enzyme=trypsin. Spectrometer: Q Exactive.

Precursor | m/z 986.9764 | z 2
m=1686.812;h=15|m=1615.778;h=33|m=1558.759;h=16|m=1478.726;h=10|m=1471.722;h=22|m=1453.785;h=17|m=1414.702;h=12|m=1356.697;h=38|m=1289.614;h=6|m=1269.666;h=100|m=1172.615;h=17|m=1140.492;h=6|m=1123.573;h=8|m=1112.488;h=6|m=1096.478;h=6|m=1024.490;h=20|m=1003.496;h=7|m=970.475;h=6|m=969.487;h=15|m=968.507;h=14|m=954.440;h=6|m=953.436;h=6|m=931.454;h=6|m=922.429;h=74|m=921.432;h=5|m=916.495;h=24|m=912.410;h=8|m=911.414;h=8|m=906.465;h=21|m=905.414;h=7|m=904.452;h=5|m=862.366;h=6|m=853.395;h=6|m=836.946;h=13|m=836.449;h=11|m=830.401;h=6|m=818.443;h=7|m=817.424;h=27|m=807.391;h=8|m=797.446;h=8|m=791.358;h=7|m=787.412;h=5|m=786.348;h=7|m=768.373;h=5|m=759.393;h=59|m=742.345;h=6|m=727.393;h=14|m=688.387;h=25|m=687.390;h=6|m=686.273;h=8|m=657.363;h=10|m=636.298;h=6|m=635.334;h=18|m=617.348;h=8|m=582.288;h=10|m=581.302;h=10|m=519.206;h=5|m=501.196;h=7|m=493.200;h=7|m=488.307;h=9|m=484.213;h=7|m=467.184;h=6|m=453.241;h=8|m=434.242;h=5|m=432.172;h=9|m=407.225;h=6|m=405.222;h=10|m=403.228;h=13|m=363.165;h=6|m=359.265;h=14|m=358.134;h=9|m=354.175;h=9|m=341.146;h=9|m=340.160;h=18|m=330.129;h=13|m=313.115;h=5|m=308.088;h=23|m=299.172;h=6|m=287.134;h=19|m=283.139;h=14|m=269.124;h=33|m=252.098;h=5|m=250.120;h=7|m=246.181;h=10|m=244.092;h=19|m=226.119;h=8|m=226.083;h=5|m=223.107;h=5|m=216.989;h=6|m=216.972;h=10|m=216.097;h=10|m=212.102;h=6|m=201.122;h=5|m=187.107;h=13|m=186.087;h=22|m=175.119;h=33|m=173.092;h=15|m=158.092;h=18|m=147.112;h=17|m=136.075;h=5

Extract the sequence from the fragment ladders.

The precursor's neutral mass is 1971.938 Da, given m/z 986.9764 and charge 2+.

y-ion ladder, read starting at the C-terminus, from H2O plus a proton (19.018):
y1 147.112: +128.094 = K
y2 246.181: +99.069 = V
y3 359.265: +113.084 = L/I
y4 488.307: +129.042 = E
y5 617.348: +129.041 = E
y6 688.387: +71.039 = A
y7 817.424: +129.037 = E
y8 916.495: +99.071 = V
y 1172.615: +256.120 = tentatively Q + Q
y 1269.666: +97.051 = P
y 1356.697: +87.031 = S
y 1471.722: +115.025 = D
y 1558.759: +87.037 = S
y 1615.778: +57.019 = G
y 1686.812: +71.034 = A
Going from the last y ion to the whole peptide (MH+): 286.13 = unidentified residues

b series, read from the N-terminus, starting from a proton (1.007):
b2 186.087: +185.080 = a mass that would fit A + N, or G + Q
b3 287.134: +101.047 = T

Combined: {185.080}TAGSDSP{256.120}VEAEELVK. These steps give only the mass of each gap. I and L are not distinguished.

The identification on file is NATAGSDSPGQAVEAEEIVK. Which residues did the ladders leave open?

- NA: calculated 185.080, observed 185.080
- GQA: calculated 256.117, observed 256.120
Its calculated mass is 1971.939 Da, and the precursor gives 1971.938.

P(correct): 99%
Marked peaks: 147.112 [y1] | 158.092 [a2] | 186.087 [b2] | 216.097 [int AGS] | 246.181 [y2] | 269.124 [b3-H2O] | 283.139 [int PGQ] | 287.134 [b3] | 299.172 [int QAV] | 330.129 [int EAE] | 340.160 [b4-H2O] | 341.146 [b4-NH3] | 354.175 [int PGQA] | 359.265 [y3] | 453.241 [int PGQAV] | 484.213 [b6-H2O] | 488.307 [y4] | 582.288 [int PGQAVE] | 617.348 [y5] | 635.334 [y12++] | 686.273 [b8-H2O] | 688.387 [y6] | 817.424 [y7] | 916.495 [y8] | 921.432 [y19-NH3++] | 1172.615 [y11] | 1269.666 [y12] | 1356.697 [y13] | 1471.722 [y14] | 1558.759 [y15] | 1615.778 [y16] | 1686.812 [y17]